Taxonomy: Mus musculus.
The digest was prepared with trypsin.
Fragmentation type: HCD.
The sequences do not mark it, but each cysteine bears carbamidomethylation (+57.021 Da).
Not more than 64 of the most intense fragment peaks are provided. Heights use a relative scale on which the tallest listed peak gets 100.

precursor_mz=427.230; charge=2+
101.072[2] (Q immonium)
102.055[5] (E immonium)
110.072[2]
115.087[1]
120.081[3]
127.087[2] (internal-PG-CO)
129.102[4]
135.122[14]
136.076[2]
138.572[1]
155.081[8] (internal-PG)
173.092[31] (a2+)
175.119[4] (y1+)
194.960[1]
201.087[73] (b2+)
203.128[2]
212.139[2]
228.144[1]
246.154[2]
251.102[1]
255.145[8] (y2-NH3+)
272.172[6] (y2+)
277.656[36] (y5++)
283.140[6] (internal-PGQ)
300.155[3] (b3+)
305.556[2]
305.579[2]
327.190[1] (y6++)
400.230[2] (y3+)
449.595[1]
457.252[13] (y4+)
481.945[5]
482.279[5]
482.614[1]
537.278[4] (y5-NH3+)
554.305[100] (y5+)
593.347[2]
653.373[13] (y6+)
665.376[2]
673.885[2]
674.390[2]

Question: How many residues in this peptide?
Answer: It contains 8 residues.

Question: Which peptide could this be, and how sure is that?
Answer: AEVPGQPR 99%

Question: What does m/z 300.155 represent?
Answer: The ion at m/z 300.155 is b3+, corresponding to the first 3 residues (AEV), charge 1+.